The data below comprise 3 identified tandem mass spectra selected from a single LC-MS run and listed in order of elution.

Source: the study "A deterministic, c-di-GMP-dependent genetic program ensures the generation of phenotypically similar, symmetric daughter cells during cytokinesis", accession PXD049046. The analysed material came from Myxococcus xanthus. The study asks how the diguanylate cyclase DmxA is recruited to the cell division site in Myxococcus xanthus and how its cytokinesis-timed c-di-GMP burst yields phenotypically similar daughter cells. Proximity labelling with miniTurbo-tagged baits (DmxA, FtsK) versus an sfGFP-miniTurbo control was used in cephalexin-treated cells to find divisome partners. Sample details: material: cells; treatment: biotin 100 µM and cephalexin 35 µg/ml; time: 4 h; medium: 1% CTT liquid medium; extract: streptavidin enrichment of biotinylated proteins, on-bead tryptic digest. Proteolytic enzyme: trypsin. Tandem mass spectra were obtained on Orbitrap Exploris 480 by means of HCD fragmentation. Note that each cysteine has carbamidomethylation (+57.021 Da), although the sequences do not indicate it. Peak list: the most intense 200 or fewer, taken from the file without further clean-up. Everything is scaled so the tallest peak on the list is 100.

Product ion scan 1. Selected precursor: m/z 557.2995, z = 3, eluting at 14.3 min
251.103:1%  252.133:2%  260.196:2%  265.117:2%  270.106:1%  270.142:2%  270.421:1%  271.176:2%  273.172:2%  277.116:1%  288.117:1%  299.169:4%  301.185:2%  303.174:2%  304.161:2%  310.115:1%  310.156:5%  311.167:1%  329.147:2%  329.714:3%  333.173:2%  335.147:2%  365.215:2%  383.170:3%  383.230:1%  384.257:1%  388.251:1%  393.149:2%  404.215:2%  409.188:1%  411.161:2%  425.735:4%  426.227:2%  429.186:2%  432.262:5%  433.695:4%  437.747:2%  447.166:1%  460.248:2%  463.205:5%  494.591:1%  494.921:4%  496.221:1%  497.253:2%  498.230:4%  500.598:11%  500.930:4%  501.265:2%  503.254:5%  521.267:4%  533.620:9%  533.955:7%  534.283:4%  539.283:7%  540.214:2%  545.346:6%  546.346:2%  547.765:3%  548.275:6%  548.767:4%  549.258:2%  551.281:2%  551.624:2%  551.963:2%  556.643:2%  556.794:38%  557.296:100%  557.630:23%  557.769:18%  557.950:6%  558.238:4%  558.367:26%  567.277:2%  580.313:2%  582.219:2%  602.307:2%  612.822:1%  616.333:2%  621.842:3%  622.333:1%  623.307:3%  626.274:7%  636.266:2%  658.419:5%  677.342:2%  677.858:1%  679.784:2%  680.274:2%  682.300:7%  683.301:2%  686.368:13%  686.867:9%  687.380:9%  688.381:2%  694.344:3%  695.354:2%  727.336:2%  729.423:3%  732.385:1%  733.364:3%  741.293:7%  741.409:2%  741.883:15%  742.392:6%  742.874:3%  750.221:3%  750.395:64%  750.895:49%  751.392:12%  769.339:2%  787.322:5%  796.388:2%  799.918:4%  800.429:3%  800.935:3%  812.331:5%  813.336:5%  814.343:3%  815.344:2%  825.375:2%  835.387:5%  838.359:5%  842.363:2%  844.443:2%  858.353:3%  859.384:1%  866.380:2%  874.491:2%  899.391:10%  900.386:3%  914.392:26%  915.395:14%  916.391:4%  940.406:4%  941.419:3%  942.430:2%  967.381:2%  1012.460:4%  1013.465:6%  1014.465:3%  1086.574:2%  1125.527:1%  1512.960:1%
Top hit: AVQERPDSELLKER (99%)
Annotation:
271.176  a3
273.172  y4 2+
299.169  b3
304.161  y2
329.714  y5 2+
432.262  y3
433.695  b8-NH3 2+
437.747  y7 2+
498.230  b9-NH3 2+
500.598  y12 3+
500.930  y12 3+ isotope
501.265  y12 3+ 2nd isotope
533.620  y13 3+
533.955  y13 3+ isotope
545.346  y4
546.346  y4 isotope
551.624  p-NH3 3+
551.963  p-NH3 3+ isotope
557.296  p 3+
557.630  p 3+ isotope
567.277  b5-NH3
621.842  y10 2+
658.419  y5
677.342  y11-H2O 2+
677.858  y11-NH3 2+
686.368  y11 2+
686.867  y11 2+ isotope
741.883  y12-NH3 2+
750.395  y12 2+
750.895  y12 2+ isotope
751.392  y12 2+ 2nd isotope
796.388  b7
799.918  y13 2+
866.380  b8-NH3
874.491  y7
1012.460  b9
1086.574  y9
1125.527  b10

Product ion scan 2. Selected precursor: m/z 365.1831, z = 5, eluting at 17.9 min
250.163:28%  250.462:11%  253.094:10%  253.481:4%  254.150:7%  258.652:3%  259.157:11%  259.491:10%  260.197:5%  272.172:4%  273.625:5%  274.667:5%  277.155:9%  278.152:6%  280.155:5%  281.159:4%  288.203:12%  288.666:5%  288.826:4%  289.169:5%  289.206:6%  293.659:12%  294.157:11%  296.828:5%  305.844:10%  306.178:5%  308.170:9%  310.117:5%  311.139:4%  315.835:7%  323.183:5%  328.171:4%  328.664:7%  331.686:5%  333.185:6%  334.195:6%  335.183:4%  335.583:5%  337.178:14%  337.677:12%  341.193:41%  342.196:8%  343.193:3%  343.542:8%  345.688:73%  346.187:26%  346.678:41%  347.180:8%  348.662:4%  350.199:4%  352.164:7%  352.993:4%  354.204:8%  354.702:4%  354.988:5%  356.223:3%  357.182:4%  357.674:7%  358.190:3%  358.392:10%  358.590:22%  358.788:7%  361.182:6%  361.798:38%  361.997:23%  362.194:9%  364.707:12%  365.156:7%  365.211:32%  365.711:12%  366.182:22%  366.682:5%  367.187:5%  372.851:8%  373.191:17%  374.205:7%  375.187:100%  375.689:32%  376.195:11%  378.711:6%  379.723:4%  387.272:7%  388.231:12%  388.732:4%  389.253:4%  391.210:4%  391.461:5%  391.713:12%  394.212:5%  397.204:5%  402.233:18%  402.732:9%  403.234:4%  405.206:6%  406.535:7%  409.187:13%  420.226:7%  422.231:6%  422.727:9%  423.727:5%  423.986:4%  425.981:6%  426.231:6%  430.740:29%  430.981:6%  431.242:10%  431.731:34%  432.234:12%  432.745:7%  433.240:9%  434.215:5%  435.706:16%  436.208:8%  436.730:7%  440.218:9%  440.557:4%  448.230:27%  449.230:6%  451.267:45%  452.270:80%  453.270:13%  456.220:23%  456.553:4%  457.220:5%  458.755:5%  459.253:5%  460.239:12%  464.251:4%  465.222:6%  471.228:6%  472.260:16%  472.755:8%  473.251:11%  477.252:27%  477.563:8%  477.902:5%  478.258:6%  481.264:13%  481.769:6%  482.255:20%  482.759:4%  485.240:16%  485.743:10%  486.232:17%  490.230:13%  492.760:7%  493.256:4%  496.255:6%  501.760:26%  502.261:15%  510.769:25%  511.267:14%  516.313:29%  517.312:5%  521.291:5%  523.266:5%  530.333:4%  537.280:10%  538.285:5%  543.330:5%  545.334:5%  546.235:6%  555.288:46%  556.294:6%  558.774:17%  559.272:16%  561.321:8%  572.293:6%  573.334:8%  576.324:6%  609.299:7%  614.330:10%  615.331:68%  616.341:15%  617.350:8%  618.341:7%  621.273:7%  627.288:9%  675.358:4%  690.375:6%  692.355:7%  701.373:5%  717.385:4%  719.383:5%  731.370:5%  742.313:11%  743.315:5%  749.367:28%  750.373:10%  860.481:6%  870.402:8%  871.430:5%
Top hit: ARFETTFVKDHDEAR (90%)
Annotation:
357.182  y3-H2O
358.190  b3-NH3
372.851  y9 3+
406.535  y10 3+
435.706  y7 2+
436.208  y7 2+ isotope
440.218  y11 3+
440.557  y11 3+ isotope
485.240  y8 2+
485.743  y8 2+ isotope
490.230  y4
558.774  y9 2+
559.272  y9 2+ isotope
609.299  y10 2+
627.288  y5
742.313  y6
743.315  y6 isotope
870.402  y7
Likely co-fragmented peptide: NKPHVNIGTIGHVDHGK (5+), giving y3 341.193, y4 456.220, y5 555.288, b5 576.324, y7 749.367

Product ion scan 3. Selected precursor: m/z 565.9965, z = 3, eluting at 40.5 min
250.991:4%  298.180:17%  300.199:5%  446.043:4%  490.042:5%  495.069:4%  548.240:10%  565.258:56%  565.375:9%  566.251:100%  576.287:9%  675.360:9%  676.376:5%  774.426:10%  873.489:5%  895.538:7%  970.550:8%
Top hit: VTVAELLPVVVTWNR (90%)
Annotation:
576.287  y4
675.360  y5
774.426  y6
873.489  y7
970.550  y8